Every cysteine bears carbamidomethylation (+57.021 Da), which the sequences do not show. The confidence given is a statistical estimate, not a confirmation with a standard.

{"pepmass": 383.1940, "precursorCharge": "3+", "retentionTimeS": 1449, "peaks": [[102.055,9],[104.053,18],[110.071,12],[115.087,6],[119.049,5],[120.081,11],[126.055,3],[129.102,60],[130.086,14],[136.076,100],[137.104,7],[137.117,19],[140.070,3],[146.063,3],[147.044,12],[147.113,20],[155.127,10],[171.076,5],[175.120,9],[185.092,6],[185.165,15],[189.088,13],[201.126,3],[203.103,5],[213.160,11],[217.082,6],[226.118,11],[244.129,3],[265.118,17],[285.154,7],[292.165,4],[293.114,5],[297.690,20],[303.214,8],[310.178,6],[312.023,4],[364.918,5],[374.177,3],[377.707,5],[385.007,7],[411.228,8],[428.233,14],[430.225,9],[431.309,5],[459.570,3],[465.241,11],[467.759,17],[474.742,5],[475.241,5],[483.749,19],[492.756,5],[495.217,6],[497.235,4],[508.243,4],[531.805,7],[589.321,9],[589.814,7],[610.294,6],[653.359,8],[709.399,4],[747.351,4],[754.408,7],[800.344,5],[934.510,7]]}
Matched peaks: 147.113: y1 | 310.178: y2 | 411.228: y3 | 653.359: y5 | 754.408: y6 | 377.707: y6²⁺ | 428.233: y7²⁺ | 492.756: y8²⁺ | 293.114: b2 | 495.217: b4 | 129.102: y1-H2O | 130.086: y1-NH3 | 292.165: y2-H2O | 483.749: y8-H2O²⁺ | 265.118: a2 | 102.055: imm E | 136.076: imm Y
Peptide: YETTNKTYK, probability 0.99
Chemical formula: C51H78N12O18; Precursor error: +3.9 ppm; Explained intensity: 46%; Bond coverage: 7 of 8; Protein's organism: Homo sapiens; Observed mass: 1146.560 Da; Order not shown by the fragments: N5-K6

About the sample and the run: Species sampled: Homo sapiens. The sample: material: prostate tissue, FFPE radical prostatectomy; extract: whole cell protein extract, FASP digest; method: super-SILAC spike-in, SAX fractionation, Q Exactive. Digest: trypsin. The peptide ions were fragmented by HCD.